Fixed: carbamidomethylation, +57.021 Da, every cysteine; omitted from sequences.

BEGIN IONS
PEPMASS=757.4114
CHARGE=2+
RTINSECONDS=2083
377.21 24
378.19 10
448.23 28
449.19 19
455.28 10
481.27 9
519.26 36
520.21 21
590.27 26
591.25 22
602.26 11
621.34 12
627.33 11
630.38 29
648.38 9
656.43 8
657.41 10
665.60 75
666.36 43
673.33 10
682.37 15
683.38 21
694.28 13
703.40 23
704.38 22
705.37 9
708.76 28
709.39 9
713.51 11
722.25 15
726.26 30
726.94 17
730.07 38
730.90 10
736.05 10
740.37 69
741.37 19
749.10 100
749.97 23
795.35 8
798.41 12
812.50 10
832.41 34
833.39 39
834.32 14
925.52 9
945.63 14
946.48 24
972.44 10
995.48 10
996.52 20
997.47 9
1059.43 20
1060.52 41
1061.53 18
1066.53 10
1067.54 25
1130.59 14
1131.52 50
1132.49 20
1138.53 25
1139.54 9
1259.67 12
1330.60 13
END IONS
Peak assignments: 377.21 is y3 | 448.23 is y4 | 519.26 is y5 | 590.27 is y6 | 703.40 is y7 | 832.41 is y8 | 945.63 is y9 | 1059.43 is y10 | 1130.59 is y11 | 665.60 is y13++ | 455.28 is b5 | 682.37 is b7 | 995.48 is b10 | 1066.53 is b11
Leading candidate: ALAQANLELAAATEK
P(correct): 0.99
Calculated mass: 1512.8148 Da
Cleavages seen: 10 of 14
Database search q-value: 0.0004
Precursor neutral mass: 1512.808 Da
Order not fixed by the main ion series: A1-L2, A3-Q4, T13-K15

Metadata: The sample: run type: standard; material: synthetic tryptic peptide pool. Mass spectrometer: Orbitrap Fusion ETD. Fragmentation method: CID. MS2 resolution: low (0.5 m/z tolerance). These are synthetic peptides, not a digest.